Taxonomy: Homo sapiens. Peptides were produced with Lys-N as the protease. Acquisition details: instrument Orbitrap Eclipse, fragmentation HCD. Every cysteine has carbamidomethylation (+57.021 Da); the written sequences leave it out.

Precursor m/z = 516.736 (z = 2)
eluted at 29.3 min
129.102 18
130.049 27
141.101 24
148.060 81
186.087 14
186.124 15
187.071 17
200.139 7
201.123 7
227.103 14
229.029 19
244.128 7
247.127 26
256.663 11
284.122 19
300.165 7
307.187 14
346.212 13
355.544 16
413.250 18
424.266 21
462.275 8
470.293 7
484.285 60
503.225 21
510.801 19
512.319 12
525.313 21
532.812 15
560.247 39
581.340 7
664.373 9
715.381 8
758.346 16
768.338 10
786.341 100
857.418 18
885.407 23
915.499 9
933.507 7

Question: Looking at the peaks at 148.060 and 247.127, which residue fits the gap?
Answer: The gap comes to 99.067. The residue that fits is valine (V), residue mass 99.068.

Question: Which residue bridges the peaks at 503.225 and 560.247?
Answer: The residue mass of glycine (G) is 57.021, which matches the gap of 57.022.

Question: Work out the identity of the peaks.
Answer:
  130.049 y1-H2O
  148.060 y1
  227.103 b2-NH3
  244.128 b2
  247.127 y2
  284.122 int GPE
  503.225 b4
  560.247 b5
  758.346 a7
  786.341 b7
  857.418 a8
  885.407 b8

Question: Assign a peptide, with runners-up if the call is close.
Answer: KDCVGPEVE - almost certain

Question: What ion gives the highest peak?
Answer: The peak at m/z 786.341 is b7: the first 7 residues (KDCVGPE), charge 1+.